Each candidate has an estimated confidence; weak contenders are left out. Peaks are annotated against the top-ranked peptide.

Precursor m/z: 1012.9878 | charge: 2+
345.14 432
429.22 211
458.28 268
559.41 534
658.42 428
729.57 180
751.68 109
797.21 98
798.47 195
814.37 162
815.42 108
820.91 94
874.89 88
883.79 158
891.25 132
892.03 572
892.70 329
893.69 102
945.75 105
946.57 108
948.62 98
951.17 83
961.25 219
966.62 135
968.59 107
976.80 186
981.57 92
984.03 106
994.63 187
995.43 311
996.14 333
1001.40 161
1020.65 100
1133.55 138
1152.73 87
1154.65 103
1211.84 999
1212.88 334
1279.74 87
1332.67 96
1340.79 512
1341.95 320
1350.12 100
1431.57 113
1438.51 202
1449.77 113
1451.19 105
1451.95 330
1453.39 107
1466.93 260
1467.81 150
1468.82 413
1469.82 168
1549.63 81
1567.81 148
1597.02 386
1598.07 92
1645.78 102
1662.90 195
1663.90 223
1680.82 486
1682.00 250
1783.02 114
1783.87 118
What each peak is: 345.14 -> y3, 458.28 -> y4, 559.41 -> y5, 658.42 -> y6, 729.57 -> y7, 892.70 -> y8, 1154.65 -> y10, 1211.84 -> y11, 1340.79 -> y12, 1468.82 -> y13, 1597.02 -> y14, 1783.02 -> y15, 892.03 -> y15²⁺, 429.22 -> b3, 814.37 -> b6, 1133.55 -> b9, 1466.93 -> b12, 1567.81 -> b13, 1680.82 -> b14, 797.21 -> b6-NH3, 1001.40 -> b8-NH3, 1449.77 -> b12-NH3, 1549.63 -> b13-H2O, 1662.90 -> b14-H2O, 1663.90 -> b14-NH3, 815.42 -> b6 isotope, 893.69 -> y8 isotope, 1212.88 -> y11 isotope, 1341.95 -> y12 isotope, 1467.81 -> b12 isotope, 1469.82 -> y13 isotope, 1598.07 -> y14 isotope, 1682.00 -> b14 isotope, 1783.87 -> y15 isotope
Suggested sequence: NQWQQEGFDYAVTLPTK
Conf.: confident
Molecular formula: C92H133N23O29
Monoisotopic mass: 2023.9640 Da
Precursor mass error: -1.4 ppm
Matched intensity: 68%
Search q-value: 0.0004
From protein: Pyruvate:ferredoxin oxidoreductase (SAMN02745229_01393, A0A1M5XY24)
Location: 778-794
Species: Butyrivibrio fibrisolvens
Observed mass: 2023.961 Da

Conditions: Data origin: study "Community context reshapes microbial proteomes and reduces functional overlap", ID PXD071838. Enzymatic digestion was performed using trypsin. Fragmentation: CID. Fragments were measured at unit resolution, so match them within 0.5 m/z.